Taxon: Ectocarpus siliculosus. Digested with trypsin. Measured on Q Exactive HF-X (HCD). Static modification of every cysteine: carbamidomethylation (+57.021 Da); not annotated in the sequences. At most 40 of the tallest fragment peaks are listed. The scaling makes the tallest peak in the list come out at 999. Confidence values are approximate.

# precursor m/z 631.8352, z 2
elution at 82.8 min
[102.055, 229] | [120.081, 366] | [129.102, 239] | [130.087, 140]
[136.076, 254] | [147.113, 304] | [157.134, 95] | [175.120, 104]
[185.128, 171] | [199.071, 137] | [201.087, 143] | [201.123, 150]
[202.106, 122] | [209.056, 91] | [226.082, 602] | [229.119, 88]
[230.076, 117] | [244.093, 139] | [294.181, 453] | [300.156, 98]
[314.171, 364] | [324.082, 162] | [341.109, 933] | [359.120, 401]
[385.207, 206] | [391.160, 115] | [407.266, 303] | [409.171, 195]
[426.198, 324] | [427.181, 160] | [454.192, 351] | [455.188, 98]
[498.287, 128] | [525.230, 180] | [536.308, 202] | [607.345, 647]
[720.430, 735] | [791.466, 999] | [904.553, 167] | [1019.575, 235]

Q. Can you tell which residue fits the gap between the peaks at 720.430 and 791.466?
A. The separation is 71.036, consistent with alanine (A) at residue mass 71.037.

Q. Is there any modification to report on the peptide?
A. No.

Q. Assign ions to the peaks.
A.
147.113: y1
294.181: y2
407.266: y3
536.308: y4
607.345: y5
720.430: y6
791.466: y7
904.553: y8
1019.575: y9
244.093: b2
359.120: b3
129.102: y1-H2O
130.087: y1-NH3
226.082: b2-H2O
341.109: b3-H2O
454.192: b4-H2O
525.230: b5-H2O
102.055: a1
157.134: internal-LA-CO
185.128: internal-LA
201.087: internal-AE
201.123: internal-DL-CO
229.119: internal-DL
230.076: internal-ND
300.156: internal-DLA
314.171: internal-IAE
385.207: internal-AIAE
120.081: imm(F)

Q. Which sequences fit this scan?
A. ENDLAIAELFK (confidence 0.99)